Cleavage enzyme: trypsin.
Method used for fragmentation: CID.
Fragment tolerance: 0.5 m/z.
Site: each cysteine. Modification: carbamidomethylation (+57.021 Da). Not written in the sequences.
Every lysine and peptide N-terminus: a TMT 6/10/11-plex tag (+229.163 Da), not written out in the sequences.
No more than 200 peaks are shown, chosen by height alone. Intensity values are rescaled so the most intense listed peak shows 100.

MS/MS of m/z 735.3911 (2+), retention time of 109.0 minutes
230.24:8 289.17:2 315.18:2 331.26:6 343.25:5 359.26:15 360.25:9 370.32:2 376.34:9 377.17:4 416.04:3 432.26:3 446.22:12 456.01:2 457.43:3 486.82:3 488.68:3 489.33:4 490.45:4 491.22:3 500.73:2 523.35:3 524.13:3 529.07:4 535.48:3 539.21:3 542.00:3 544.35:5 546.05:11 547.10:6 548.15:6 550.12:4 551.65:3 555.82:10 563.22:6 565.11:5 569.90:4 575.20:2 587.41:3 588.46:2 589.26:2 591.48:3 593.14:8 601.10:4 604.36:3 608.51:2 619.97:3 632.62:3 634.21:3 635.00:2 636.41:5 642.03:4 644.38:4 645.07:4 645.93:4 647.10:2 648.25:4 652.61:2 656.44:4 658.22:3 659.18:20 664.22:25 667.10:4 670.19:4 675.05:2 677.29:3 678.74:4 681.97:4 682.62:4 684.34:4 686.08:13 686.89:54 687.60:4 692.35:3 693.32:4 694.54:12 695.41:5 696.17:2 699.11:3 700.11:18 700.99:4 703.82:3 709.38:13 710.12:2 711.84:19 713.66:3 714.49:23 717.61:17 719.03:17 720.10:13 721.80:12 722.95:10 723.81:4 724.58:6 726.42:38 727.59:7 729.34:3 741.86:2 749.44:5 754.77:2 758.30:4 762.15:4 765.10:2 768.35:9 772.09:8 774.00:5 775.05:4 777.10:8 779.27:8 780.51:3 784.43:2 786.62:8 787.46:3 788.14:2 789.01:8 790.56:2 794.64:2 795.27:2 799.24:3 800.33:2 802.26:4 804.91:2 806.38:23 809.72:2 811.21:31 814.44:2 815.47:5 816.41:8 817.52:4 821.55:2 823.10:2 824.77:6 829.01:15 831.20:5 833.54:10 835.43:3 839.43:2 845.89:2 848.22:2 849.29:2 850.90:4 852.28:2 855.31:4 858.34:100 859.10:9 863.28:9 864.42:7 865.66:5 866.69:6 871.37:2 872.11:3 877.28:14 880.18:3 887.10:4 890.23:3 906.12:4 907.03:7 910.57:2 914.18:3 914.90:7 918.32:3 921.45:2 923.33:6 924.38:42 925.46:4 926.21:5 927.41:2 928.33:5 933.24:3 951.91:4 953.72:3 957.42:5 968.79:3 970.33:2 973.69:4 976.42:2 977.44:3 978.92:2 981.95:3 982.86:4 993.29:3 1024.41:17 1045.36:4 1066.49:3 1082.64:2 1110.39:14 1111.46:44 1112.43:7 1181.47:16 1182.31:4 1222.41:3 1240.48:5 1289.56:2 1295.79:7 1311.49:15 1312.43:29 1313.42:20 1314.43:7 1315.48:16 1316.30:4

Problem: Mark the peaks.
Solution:
359.26 b1
446.22 b2
546.05 y5
575.20 b3-H2O
593.14 b3
659.18 y6
664.22 b4
726.42 p-H2O^2
806.38 y7
811.21 b5
877.28 y8
924.38 b6
925.46 b6 M+1
1024.41 y9
1110.39 b7
1111.46 y10
1112.43 y10 M+1
1181.47 b8
1182.31 b8 M+1

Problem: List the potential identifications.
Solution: ESFAFLWAGGR
P(correct): 0.99
Other possibilities: none found

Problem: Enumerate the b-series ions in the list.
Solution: b1, b2, b3, b4, b5, b6, b7 and b8.